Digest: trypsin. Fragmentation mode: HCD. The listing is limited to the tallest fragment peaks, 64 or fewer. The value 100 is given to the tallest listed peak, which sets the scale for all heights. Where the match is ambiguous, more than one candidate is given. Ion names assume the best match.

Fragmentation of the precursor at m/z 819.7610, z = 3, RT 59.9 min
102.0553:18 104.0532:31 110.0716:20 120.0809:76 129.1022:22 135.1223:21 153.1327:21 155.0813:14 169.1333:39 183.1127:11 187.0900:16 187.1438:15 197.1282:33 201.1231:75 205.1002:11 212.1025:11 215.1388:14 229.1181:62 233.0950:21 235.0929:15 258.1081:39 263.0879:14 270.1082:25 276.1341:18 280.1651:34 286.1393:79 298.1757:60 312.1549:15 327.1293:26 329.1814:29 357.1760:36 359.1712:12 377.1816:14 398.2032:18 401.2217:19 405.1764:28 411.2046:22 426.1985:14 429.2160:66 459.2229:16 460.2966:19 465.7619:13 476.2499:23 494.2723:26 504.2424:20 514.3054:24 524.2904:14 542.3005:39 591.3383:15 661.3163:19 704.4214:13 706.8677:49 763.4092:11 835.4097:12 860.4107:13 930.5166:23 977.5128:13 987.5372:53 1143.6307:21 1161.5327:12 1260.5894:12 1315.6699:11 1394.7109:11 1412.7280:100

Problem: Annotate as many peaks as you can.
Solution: {"153.1327": "y_1 +K(+6.02)", "460.2966": "y_4 +HAV", "591.3383": "y_5 +M", "704.4214": "y_6 +L", "930.5166": "y_8 +PE", "465.7619": "y_8^2+", "987.5372": "y_9 +G", "494.2723": "y_9^2+", "1143.6307": "y_11 +GV", "1315.6699": "y_13 +GD", "1412.7280": "y_14 +P", "706.8677": "y_14^2+", "763.4092": "y_15^2+ +L", "977.5128": "y_19^2+", "229.1181": "b_2 +VE", "286.1393": "b_3 +G", "357.1760": "b_4 +A", "504.2424": "b_5 +F", "135.1223": "y_1-18", "1394.7109": "y_14-18", "201.1231": "a_2", "329.1814": "a_4", "476.2499": "a_5", "155.0813": "int. PG", "169.1333": "int. PV-28", "197.1282": "int. PV", "205.1002": "int. TM-28", "233.0950": "int. TM", "258.1081": "int. EGA", "270.1082": "int. PGD", "276.1341": "int. GAF", "280.1651": "int. PVT-18", "298.1757": "int. PVT", "327.1293": "int. PGDG", "405.1764": "int. EGAF", "426.1985": "int. PGDGV", "429.2160": "int. PVTM", "542.3005": "int. PVTML", "102.0553": "imm(E)", "104.0532": "imm(M)", "110.0716": "imm(H)", "120.0809": "imm(F)"}

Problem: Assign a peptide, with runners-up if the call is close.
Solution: VEGAFPVTMLPGDGVGPELMHAVK(+6.02)
Posterior probability: 99%

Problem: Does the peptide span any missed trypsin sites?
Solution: Missed cleavages: none.

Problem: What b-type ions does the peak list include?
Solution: b2, b3, b4 and b5.

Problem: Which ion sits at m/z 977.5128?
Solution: That peak, m/z 977.5128, is y_19^2+: the last 19 residues (PVTMLPGDGVGPELMHAVK), charge 2+.